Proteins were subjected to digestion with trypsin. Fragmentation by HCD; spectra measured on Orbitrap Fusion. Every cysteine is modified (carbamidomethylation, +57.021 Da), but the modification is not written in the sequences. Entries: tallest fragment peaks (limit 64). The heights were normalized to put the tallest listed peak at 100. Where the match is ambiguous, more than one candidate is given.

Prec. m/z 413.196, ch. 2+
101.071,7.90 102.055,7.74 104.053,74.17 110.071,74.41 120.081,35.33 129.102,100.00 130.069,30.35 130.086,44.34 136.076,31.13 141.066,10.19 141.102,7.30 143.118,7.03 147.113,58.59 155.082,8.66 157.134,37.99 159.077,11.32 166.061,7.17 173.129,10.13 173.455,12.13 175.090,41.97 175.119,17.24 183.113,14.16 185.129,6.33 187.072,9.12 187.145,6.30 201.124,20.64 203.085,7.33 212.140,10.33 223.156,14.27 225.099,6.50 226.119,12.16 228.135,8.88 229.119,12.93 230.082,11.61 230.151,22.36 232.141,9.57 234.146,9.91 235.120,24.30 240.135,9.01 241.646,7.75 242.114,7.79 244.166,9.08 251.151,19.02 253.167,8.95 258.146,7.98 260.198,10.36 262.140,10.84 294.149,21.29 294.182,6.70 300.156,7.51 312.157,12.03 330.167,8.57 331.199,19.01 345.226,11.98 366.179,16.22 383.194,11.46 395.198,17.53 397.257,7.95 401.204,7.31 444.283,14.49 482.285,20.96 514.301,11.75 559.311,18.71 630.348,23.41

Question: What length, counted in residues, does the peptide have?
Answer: It has 7 residues.

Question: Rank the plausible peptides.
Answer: MADLTM[Oxidation]K (99%)

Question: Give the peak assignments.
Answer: y1-H2O (129.10), immonium M (104.05), y1 (147.11), y1-NH3 (130.09), a2 (175.09), y6-CH4SO (630.35), y2-CH4SO (230.15), y2 (294.15), y3-CH4SO (331.20), y5-CH4SO (559.31), y3 (395.20), y4-CH4SO (444.28), y5²⁺ (312.16), int DLT (330.17), int ADL (300.16), b2 (203.09), int ADLT (401.20)

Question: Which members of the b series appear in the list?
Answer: b2.

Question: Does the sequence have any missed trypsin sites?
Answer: The peptide contains none.

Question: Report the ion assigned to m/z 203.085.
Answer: The peak at m/z 203.085 is b2: the first 2 residues (MA), charge 1+.

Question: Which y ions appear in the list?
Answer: y1, y2, y3 and y5.